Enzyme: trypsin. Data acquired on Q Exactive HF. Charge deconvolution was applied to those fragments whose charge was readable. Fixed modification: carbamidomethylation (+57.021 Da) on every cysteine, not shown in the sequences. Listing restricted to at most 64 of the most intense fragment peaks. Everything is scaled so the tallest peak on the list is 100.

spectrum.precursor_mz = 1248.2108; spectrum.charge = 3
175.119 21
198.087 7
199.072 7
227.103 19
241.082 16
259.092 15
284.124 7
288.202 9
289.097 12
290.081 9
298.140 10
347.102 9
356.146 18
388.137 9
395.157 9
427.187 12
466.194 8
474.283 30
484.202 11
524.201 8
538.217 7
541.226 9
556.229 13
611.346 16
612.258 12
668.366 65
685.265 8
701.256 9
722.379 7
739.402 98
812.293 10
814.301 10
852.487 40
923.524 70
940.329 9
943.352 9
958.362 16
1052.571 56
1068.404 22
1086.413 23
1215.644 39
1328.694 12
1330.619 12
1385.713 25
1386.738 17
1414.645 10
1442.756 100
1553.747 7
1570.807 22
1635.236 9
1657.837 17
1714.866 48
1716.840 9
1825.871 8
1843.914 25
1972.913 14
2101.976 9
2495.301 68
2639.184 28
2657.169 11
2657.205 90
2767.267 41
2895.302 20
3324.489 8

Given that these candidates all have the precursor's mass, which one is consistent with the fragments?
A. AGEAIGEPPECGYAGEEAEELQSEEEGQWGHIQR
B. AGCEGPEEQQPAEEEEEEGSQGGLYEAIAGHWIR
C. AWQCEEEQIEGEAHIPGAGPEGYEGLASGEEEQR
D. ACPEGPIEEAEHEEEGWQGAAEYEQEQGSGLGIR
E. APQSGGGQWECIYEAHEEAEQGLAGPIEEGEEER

AGCEGPEEQQPAEEEEEEGSQGGLYEAIAGHWIR, choice B.

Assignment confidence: secure, 99%
Peak annotations:
- 175.119: y1
- 227.103: int. PE
- 241.082: int. EE-H2O
- 259.092: int. EE
- 284.124: int. EGP
- 288.202: y2
- 289.097: b3
- 290.081: int. CE
- 298.140: int. PAE
- 347.102: int. GCE
- 356.146: int. PEE
- 388.137: int. EEE
- 474.283: y3
- 484.202: int. PEEQ
- 556.229: int. PAEEE
- 611.346: y4
- 612.258: int. PEEQQ
- 668.366: y5
- 685.265: int. PAEEEE
- 701.256: b7
- 722.379: y6-NH3
- 739.402: y6
- 812.293: b8-H2O
- 852.487: y7
- 923.524: y8
- 940.329: b9-H2O
- 958.362: b9
- 1052.571: y9
- 1068.404: b10-H2O
- 1086.413: b10
- 1215.644: y10
- 1328.694: y11
- 1385.713: y12
- 1442.756: y13
- 1570.807: y14
- 1657.837: y15
- 1714.866: y16
- 1825.871: y17-H2O
- 1843.914: y17
- 1972.913: y18
- 2101.976: y19
- 2639.184: y24-H2O
- 2657.205: y24
- 2767.267: y25-H2O
- 2895.302: y26-H2O